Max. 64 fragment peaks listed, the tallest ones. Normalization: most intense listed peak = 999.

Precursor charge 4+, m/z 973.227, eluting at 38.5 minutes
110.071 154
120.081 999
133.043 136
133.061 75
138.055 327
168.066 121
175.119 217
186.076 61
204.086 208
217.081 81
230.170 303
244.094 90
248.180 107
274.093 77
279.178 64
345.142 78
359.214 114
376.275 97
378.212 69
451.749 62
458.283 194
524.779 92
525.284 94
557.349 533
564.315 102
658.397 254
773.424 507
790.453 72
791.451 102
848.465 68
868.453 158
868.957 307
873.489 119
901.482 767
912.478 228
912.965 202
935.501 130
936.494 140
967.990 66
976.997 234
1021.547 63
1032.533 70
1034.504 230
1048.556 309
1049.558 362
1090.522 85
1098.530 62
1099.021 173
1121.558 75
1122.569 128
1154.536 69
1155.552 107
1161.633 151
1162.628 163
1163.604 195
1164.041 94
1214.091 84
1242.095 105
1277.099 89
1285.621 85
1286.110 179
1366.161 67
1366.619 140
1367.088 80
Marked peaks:
175.12 → y1 +R
564.32 → y4 +FLE
791.45 → y7 +GAV
848.47 → y8 +G
935.50 → y9 +S
1121.56 → y11 +GE
868.45 → y14^2+ +PC(+57.02)K(+229.16)
1098.53 → y18^2+
359.21 → b1 +(+229.16)-E
458.28 → b2 +V
557.35 → b3 +V
658.40 → b4 +T
773.42 → b5 +D
901.48 → b6 +Q
1048.56 → b7 +F
1161.63 → b8 +L
967.99 → y16-NH3^2+
873.49 → a6
217.08 → int TD
244.09 → int DQ
345.14 → int TDQ
120.08 → imm F
133.04 → imm C(cam)
230.17 → tag ion
868.96 → y14^2+ M+1
1049.56 → b7 M+1
1162.63 → b8 M+1
Candidates, best first:
#1 (+229.16)-EVVTDQFLC(+57.02)SGTQEDESPC(+57.02)K(+229.16)GESGGAVFLER (prob. 0.90)
Modifications: a TMT 6/10/11-plex tag on the N-terminus, carbamidomethylation on C9, carbamidomethylation on C19 and a TMT 6/10/11-plex tag on K20; Share of listed intensity explained: 59%; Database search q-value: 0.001; Protein: Complement C2 (C2, P06681); Position in protein: 657-687; Observed mass: 3888.879 Da; Order not fixed by the main ion series: C9-Q13, E14-S17, P18-K20, G21-E22, G25-V27, F28-E30

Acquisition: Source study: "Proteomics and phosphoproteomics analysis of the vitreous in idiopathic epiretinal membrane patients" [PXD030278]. Source species: Homo sapiens. Protein cleavage by trypsin. The mass spectrometer used was Orbitrap Exploris 480, with HCD as the fragmentation method.